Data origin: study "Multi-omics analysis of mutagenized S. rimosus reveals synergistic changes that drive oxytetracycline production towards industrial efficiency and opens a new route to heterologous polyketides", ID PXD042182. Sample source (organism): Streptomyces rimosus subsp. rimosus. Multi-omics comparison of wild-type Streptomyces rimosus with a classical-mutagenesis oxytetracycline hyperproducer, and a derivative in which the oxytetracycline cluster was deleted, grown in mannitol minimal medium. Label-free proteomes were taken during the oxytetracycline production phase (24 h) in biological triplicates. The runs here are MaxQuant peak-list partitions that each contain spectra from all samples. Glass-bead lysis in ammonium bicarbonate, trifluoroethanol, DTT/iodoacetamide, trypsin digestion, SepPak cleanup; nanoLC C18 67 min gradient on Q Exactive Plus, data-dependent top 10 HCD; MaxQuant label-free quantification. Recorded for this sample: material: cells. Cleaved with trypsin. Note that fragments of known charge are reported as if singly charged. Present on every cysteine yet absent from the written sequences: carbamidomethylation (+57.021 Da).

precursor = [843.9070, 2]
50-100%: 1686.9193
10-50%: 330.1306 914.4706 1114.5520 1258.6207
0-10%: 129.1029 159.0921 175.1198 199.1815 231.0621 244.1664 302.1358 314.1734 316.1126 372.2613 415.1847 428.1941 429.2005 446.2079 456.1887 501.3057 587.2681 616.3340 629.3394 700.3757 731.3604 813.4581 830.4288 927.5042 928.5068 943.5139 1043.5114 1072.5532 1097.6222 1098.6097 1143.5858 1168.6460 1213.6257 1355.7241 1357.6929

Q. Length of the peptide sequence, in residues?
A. 15 residues long.

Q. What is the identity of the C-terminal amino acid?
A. Lysine, i.e. K.

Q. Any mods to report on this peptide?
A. Negative.

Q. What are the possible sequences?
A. DDVVDAEIVDDEKPK (0.99)

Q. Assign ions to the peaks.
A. 330.1306 is b3; 1258.6207 is y11; 830.4288 is y7; 1143.5858 is y10; 231.0621 is b2; 943.5139 is y8; 429.2005 is b4; 1357.6929 is y12; 1072.5532 is y9; 244.1664 is y2; 129.1029 is y1-H2O; 302.1358 is a3; 731.3604 is y6; 616.3340 is y5; 501.3057 is y4; 415.1847 is internal-VDAE; 314.1734 is internal-DVV; 316.1126 is internal-DAE; 372.2613 is y3

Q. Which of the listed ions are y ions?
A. y2, y3, y4, y5, y6, y7, y8, y9, y10, y11 and y12.

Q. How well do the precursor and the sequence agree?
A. We calculate m/z 843.9071, so the error is -0.1 ppm.